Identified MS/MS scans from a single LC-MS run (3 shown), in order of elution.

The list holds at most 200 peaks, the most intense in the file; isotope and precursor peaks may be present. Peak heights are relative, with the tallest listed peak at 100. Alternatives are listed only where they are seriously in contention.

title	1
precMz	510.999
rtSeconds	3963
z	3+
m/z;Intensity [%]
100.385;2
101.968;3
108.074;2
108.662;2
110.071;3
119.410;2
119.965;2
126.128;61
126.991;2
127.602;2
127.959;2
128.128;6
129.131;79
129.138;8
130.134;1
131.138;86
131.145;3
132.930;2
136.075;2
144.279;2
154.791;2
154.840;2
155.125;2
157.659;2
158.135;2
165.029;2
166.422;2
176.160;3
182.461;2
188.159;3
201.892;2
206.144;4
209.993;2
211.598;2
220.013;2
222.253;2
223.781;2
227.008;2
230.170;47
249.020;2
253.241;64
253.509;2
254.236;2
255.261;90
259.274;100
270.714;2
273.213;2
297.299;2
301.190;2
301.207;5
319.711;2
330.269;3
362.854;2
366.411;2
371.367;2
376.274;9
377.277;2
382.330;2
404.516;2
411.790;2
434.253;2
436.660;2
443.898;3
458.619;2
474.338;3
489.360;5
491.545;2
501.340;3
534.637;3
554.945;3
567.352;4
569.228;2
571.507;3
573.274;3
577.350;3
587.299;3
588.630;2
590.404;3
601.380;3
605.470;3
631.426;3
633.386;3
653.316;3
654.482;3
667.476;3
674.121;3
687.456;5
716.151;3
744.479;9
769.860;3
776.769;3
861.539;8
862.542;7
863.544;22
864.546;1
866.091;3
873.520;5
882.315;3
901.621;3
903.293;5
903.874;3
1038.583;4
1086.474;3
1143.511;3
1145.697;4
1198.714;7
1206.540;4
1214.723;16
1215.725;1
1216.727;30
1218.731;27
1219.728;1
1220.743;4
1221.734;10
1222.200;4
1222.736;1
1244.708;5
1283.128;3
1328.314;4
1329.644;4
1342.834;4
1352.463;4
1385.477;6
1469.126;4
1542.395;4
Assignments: 376.274 = y1+ +K(tmt); 489.360 = y2+ +L; 590.404 = y3+ +T; 687.456 = y4+ +P; 744.479 = y5+ +G; 873.520 = y6+ +E; 301.207 = b1+ +(tmt)-A; 273.213 = a1+; 230.170 = whole tag; 126.128 = tag reporter; 128.128 = tag reporter; 129.131 = tag reporter; 129.138 = tag reporter; 130.134 = tag reporter; 131.138 = tag reporter; 131.145 = tag reporter; 377.277 = y1+ isotope
Plausible peptides: {"(tmt)-AK(tmt)EGPTLK(tmt)": "strong"}
Formula: C61[13C]12H126N13[15N]3O18; Calculated monoisotopic mass: 1529.9750 Da; Explained intensity: 35%

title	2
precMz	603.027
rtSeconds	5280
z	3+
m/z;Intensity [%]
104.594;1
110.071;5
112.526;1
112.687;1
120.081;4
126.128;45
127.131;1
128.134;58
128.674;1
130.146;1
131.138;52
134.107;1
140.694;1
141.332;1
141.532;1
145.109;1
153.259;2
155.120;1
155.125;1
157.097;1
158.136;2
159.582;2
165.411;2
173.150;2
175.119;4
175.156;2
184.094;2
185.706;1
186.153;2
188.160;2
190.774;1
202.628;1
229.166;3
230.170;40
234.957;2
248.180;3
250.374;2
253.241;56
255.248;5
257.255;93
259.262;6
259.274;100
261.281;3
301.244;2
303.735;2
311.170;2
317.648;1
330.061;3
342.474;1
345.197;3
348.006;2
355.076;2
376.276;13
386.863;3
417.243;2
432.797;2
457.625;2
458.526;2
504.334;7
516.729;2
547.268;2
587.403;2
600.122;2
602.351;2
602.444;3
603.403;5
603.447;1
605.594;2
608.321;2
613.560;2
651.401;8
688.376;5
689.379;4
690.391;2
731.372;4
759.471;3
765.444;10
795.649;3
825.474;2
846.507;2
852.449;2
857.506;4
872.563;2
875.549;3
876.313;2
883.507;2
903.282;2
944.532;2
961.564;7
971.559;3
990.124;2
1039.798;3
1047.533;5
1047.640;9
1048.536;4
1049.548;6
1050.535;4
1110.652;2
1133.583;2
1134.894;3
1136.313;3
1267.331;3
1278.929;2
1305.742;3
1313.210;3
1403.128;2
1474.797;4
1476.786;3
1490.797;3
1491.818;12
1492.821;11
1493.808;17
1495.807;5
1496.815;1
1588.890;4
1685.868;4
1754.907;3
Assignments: 376.276 = y1+ +K(tmt); 504.334 = y2+ +Q; 651.401 = y3+ +F; 765.444 = y4+ +N; 961.564 = y6+ +PV; 345.197 = b1+ +(tmt)-D; 759.471 = b3+ +GK(tmt); 846.507 = b4+ +S; 944.532 = y6-NH3+; 120.081 = imm. F; 230.170 = whole tag; 126.128 = tag reporter; 127.131 = tag reporter; 128.134 = tag reporter; 130.146 = tag reporter; 131.138 = tag reporter
Plausible peptides: {"(tmt)-DGK(tmt)SPVNFQK(tmt)": "strong"}
Formula: C73[13C]12H138N17[15N]3O22; Calculated monoisotopic mass: 1806.0608 Da; Explained intensity: 32%

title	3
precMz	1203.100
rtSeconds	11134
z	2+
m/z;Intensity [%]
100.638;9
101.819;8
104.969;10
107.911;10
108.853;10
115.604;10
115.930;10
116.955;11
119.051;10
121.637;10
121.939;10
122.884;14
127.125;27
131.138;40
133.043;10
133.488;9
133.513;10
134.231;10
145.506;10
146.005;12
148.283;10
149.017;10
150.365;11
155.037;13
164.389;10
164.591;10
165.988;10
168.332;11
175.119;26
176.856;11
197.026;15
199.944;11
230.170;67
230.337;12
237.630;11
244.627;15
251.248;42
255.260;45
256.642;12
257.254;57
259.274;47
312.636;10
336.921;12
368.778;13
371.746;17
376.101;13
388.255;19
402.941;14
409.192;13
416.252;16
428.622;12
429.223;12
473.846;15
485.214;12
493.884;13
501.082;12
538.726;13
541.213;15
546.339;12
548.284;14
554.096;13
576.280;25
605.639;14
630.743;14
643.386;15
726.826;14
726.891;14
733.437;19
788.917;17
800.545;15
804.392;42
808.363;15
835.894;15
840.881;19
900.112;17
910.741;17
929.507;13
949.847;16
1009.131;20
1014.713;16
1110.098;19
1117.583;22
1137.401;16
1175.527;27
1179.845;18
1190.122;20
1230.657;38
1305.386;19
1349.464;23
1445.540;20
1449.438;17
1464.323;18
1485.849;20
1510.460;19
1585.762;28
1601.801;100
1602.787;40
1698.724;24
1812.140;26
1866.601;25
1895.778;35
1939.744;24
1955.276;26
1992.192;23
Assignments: 175.119 = y1+ +R; 643.386 = y5+; 1117.583 = y9+; 1230.657 = y10+ +I; 1601.801 = y13+ +NQE; 416.252 = b1+ +(tmt)-W; 576.280 = b2+ +C(cam); 804.392 = b4+ +LD; 1175.527 = b7+ +NQE; 388.255 = a1+; 548.284 = a2+; 133.043 = imm. C(cam); 230.170 = whole tag; 127.125 = tag reporter; 131.138 = tag reporter
Plausible peptides: {"(tmt)-WC(cam)LDNQEIC(cam)SNLIQNLR": "strong"}
Formula: C99[13C]4H166N29[15N]O32S2; Calculated monoisotopic mass: 2404.1830 Da; Explained intensity: 25%

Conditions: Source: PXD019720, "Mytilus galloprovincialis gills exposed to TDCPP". Sample source (organism): Mytilus galloprovincialis. Conditions of this sample: run type: fraction series; material: gills; mixed conditions: control, solvent control (acetone) and TDCPP 10 µg/L at 7 and 28 days; extract: high pH reversed-phase peptide fraction; fraction: fraction 6. Cleavage enzyme: trypsin. These spectra were measured on LTQ Orbitrap Elite.